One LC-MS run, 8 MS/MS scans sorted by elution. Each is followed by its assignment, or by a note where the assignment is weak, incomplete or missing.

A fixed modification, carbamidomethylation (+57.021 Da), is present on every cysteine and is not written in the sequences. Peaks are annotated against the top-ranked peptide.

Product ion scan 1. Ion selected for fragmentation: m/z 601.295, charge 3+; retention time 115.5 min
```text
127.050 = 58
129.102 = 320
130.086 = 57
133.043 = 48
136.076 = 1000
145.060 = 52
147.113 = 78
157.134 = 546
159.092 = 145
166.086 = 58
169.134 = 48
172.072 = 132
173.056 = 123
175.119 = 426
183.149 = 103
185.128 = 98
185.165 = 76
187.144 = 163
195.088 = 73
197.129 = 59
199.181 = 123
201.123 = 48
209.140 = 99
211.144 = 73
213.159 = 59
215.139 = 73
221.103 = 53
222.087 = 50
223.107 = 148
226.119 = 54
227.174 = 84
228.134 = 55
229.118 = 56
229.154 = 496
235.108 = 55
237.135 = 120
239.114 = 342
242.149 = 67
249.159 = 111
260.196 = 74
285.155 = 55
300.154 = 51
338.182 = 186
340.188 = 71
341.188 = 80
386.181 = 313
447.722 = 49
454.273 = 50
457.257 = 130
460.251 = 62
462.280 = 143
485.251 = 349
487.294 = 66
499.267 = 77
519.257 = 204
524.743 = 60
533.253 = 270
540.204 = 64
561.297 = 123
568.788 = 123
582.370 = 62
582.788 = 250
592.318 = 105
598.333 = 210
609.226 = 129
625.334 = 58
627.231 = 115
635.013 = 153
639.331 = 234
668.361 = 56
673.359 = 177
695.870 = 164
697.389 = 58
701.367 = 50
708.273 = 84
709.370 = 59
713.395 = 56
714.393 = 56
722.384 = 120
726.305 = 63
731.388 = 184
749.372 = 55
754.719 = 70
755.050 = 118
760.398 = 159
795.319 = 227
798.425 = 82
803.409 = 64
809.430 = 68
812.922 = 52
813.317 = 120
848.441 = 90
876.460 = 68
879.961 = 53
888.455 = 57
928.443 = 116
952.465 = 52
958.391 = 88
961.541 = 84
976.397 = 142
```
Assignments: y2 (229.154), y6 (713.395), b2 (239.114), b5 (540.204), b6 (627.231), b7 (726.305), b9 (976.397), y2-H2O (211.144), b2-H2O (221.103), b6-H2O (609.226), b8-H2O (795.319), b9-H2O (958.391), internal THV (338.182), internal FTH (386.181), internal FTHV (485.251), internal LFTH (499.267), Imm-Y (136.076)
Likeliest peptide: THN[Deamidated]GESVSYLFTHVPL [85%]

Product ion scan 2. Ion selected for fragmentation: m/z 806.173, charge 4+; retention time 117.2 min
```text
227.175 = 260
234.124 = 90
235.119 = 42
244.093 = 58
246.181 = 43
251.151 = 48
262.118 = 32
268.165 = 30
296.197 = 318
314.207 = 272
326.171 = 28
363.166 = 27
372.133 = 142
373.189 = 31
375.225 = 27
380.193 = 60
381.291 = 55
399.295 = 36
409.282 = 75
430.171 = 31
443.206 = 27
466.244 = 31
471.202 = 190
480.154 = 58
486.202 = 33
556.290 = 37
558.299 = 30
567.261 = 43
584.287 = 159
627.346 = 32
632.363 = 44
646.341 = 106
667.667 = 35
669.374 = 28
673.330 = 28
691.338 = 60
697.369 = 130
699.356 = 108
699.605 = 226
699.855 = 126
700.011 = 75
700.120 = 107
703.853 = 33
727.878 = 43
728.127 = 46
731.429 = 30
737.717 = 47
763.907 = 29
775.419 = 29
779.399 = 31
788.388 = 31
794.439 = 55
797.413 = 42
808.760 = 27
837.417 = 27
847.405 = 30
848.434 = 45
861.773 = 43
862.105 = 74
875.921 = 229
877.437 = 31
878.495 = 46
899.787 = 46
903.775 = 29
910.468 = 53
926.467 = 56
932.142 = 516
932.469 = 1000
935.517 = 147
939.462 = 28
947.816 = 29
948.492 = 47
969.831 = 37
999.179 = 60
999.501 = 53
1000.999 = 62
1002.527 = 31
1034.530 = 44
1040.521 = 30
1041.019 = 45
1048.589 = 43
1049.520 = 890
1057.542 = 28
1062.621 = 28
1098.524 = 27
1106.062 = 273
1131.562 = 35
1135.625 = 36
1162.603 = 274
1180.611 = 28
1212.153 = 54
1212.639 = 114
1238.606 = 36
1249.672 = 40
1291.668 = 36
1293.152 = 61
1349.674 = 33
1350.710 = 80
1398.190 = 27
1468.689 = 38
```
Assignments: y12 (1291.668), y12^2+ (646.341), y13^2+ (703.853), y16^2+ (847.405), y17^2+ (875.921), y17^3+ (584.287), y18^2+ (932.469), y19^2+ (1000.999), y19^3+ (667.667), y20^2+ (1049.520), y20^3+ (700.011), y21^2+ (1106.062), y21^3+ (737.717), y22^2+ (1162.603), y22^3+ (775.419), y23^2+ (1212.153), y24^3+ (861.773), y25^2+ (1349.674), y26^2+ (1398.190), y28^3+ (999.179), b2 (227.175), b3 (314.207), b22^2+ (1180.611), y20-H2O^2+ (1040.521), y20-NH3^2+ (1041.019), b3-H2O (296.197), b4-H2O (409.282), internal PH (235.119), internal HI (251.151), internal LPN[Deamidated] (326.171), internal CVI (373.189), internal LPN[Deamidated]C (486.202), y24^3+ 13C (862.105)
Likeliest peptide: LLSLPN[Deamidated]CVILPHIGSAEDATRTEMATLAAR [85%]; or LLSLPNCVILPHIGSAEDATRTEMATLAAR as its M+1 isotope [10%]

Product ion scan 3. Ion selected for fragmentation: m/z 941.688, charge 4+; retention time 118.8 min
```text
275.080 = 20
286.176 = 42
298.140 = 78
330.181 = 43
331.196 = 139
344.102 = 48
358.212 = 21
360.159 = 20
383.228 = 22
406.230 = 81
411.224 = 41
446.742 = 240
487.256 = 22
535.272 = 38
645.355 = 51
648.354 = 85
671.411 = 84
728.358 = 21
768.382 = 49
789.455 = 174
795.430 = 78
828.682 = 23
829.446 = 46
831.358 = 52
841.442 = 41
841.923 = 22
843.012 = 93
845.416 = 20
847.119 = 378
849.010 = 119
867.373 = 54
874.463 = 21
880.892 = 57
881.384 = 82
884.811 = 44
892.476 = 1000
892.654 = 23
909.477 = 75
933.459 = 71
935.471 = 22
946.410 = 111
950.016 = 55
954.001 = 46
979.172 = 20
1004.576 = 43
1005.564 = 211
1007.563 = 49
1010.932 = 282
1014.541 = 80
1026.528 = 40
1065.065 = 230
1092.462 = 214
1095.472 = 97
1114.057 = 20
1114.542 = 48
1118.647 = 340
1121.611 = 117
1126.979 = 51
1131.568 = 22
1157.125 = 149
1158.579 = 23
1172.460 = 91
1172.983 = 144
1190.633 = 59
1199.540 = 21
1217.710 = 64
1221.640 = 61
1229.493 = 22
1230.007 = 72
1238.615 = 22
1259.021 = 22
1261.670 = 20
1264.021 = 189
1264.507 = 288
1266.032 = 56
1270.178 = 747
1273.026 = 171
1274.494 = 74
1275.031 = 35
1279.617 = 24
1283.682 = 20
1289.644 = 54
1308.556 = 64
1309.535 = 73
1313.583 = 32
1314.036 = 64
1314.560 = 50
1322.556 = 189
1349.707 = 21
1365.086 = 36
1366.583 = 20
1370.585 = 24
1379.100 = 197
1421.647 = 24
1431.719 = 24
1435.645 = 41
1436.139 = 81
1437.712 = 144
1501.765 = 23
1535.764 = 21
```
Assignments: y4 (406.230), y5 (535.272), y6 (648.354), y7 (795.430), y8 (892.476), y8^2+ (446.742), y9 (1005.564), y10 (1118.647), y11 (1217.710), b3 (360.159), b13^2+ (831.358), b14^2+ (880.892), b15^2+ (946.410), b16^2+ (1010.932), b17^2+ (1092.462), b19^2+ (1229.493), b20^2+ (1273.026), b20^3+ (849.010), b21^2+ (1322.556), b22^2+ (1379.100), b23^2+ (1435.645), y8-H2O (874.463), y24-NH3^2+ (1421.647), b20-H2O^2+ (1264.021), b20-NH3^2+ (1264.507), b21-NH3^2+ (1314.036), b22-NH3^2+ (1370.585), internal CN (275.080), internal IPF (358.212), internal PFIE (487.256), b23^2+ 13C (1436.139)
Likeliest peptide: MDLEEERETNREEVMEYCNSVLIPFIETSAK as its M+2 isotope [99%]

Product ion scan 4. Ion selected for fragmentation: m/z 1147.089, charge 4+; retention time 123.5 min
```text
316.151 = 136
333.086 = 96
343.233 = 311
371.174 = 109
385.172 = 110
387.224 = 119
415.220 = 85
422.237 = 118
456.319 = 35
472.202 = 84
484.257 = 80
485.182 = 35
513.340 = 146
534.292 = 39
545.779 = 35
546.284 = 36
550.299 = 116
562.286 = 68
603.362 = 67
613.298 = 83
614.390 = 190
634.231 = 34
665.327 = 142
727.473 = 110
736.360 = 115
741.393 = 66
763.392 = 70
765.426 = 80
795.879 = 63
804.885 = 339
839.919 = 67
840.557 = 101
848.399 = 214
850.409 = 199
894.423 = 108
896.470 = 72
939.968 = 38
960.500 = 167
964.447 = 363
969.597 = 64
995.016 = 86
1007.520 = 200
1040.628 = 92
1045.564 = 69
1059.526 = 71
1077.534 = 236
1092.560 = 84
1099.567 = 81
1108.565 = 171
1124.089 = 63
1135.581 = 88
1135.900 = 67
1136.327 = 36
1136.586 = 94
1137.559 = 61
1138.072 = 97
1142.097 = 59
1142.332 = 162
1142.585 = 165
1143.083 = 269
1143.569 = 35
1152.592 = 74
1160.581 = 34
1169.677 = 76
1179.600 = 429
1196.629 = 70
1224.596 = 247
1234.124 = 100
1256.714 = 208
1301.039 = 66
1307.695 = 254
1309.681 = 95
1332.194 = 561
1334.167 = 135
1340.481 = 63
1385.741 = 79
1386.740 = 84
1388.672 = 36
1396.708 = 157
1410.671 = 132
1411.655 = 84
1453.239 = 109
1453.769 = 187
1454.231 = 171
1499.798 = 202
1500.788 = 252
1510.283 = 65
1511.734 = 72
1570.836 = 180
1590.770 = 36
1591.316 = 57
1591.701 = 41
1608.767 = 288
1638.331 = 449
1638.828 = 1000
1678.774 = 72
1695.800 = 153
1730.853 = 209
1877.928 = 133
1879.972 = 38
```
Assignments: y18^2+ (995.016), y21^2+ (1152.592), y22^2+ (1234.124), y24^2+ (1332.194), y25^2+ (1396.708), y26^2+ (1453.239), y29^2+ (1638.331), y29^3+ (1092.560), b5 (603.362), b6 (763.392), b8 (1007.520), b9 (1108.565), b10 (1179.600), b11 (1307.695), b16^2+ (960.500), y15-NH3 (1570.836), y16-NH3 (1730.853), y27-H2O^2+ (1500.788), b9-H2O^2+ (545.779), b12-H2O (1386.740), internal SVE (316.151), internal PCL (371.174), internal PESA (385.172), internal PCLL (484.257), internal PCLLE (613.298), b9-H2O^2+ 13C (546.284), y29^2+ 13C (1638.828)
Likeliest peptide: RVLYACMLTAKPCLLEPVYSVEIQCPESAVGGIYGVLNRR as its M+3 isotope [90%]

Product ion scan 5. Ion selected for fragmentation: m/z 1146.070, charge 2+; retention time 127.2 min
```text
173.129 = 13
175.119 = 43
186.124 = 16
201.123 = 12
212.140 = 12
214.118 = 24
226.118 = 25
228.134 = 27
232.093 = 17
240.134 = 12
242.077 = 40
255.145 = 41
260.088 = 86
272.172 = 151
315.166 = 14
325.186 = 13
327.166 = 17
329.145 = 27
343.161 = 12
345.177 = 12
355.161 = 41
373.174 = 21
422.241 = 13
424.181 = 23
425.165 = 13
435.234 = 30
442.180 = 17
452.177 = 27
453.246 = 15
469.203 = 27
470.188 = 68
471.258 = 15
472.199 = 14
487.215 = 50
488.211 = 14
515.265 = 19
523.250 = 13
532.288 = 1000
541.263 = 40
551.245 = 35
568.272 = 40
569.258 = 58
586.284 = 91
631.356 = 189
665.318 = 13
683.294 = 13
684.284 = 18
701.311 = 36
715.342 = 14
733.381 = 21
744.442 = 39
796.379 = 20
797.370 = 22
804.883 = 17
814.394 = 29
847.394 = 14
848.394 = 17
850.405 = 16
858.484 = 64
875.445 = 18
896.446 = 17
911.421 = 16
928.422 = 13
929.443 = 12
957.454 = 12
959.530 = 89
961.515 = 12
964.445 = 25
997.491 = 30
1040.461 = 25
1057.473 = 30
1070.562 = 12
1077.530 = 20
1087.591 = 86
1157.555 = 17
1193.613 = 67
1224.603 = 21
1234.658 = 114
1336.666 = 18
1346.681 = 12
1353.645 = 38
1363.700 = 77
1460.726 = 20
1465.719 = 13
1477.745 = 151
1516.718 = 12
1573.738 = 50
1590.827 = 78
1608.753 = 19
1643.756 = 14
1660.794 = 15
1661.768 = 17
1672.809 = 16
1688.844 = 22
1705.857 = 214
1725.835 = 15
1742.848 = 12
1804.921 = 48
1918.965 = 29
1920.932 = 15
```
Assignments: y1 (175.119), y2 (272.172), y3 (435.234), y4 (532.288), y5 (631.356), y6 (744.442), y7 (858.484), y8 (959.530), y9 (1087.591), y10 (1234.658), y11 (1363.700), y12 (1477.745), y13 (1590.827), y14 (1705.857), y15 (1804.921), y16 (1918.965), b3 (260.088), b4 (373.174), b5 (487.215), b6 (586.284), b7 (701.311), b8 (814.394), b10 (1057.473), b15 (1660.794), y2-NH3 (255.145), y4-NH3 (515.265), y9-NH3 (1070.562), y11-NH3 (1346.681), y12-NH3 (1460.726), b3-H2O (242.077), b4-H2O (355.161), b5-H2O (469.203), b5-NH3 (470.188), b6-H2O (568.272), b6-NH3 (569.258), b7-H2O (683.294), b7-NH3 (684.284), b8-H2O (796.379), b8-NH3 (797.370), b10-NH3 (1040.461), b15-NH3 (1643.756), a3 (232.093), a4 (345.177), internal SL-CO (173.129), internal NV-CO (186.124), internal SL (201.123), internal NV (214.118), internal LN (228.134), internal SLN (315.166), internal NVD (329.145), internal DLN (343.161)
Likeliest peptide: DGSLNVDLNEFQTNLVPYPR [99%]

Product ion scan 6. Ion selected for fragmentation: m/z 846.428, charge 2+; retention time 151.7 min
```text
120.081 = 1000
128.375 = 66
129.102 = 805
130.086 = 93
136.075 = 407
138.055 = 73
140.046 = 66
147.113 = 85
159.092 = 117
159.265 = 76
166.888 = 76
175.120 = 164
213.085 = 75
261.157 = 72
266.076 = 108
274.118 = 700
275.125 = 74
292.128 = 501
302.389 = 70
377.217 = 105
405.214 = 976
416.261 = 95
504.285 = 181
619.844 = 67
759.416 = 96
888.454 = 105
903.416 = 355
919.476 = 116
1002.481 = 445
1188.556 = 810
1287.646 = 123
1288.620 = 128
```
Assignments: y1 (175.120), y3 (416.261), y7 (903.416), y8 (1002.481), y9 (1188.556), y10 (1287.646), b2 (292.128), b3 (405.214), b4 (504.285), b2-H2O (274.118), a3 (377.217), internal FL (261.157), Imm-F (120.081), Imm-W (159.092)
Likeliest peptide: [Carbamyl]-TFLVWVNEEDQLR [85%]

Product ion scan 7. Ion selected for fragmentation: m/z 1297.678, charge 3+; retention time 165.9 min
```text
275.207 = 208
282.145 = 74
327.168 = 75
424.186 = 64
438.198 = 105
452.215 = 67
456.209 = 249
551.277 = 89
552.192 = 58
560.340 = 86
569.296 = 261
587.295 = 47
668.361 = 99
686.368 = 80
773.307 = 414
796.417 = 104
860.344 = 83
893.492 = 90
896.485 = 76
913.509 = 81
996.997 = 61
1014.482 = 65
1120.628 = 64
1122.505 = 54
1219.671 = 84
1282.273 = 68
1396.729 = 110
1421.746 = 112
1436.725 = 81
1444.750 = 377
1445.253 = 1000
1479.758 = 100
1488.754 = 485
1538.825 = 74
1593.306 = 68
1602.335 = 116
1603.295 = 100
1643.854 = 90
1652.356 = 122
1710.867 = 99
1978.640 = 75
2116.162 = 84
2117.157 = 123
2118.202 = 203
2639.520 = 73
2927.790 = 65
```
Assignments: y2 (275.207), y5 (560.340), y7 (893.492), y9 (1120.628), y10 (1219.671), y19 (2117.157), y26^2+ (1396.729), y27^2+ (1445.253), y28^2+ (1488.754), y31^2+ (1602.335), b6 (587.295), b7 (686.368), b10 (913.509), y27-NH3^2+ (1436.725), y28-H2O^2+ (1479.758), y31-H2O^2+ (1593.306), b5-H2O (456.209), b6-H2O (569.296), b7-H2O (668.361), b9-H2O (796.417), internal SPP (282.145), internal PPGGD (424.186)
Likeliest peptide: EGSVTIVGAVSPPGGDFSDPVTSATLN[Deamidated]IVQVFWGLDKK as its M+2 isotope [85%]; or EGSVTIVGAVSPPGGDFSDPVTSATLNIVQVFWGLDKK as its M+3 isotope [5%]

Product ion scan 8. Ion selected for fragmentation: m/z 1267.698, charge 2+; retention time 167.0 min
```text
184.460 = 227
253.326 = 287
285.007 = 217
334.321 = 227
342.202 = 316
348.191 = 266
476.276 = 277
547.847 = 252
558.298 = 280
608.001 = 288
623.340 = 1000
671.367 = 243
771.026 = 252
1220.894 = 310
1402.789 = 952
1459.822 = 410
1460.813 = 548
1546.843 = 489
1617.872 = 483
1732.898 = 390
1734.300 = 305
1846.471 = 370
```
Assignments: y4 (476.276), y5 (623.340), y12 (1402.789), y13 (1459.822), y14 (1546.843), y15 (1617.872), y16 (1732.898), b3 (348.191), b5-H2O (558.298), b6-H2O (671.367), internal LLD (342.202), y13 13C (1460.813)
Likeliest peptide: SFLLDLLN[Deamidated]ASGPQQLTLVFVETK [50%]; or SFLLDLLNASGPQQLTLVFVETK as its M+1 isotope [40%]

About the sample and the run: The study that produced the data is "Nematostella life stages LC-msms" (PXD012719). Organism: Nematostella vectensis. Proteins were proteolysed with trypsin. Instrument and fragmentation method: Q Exactive, HCD.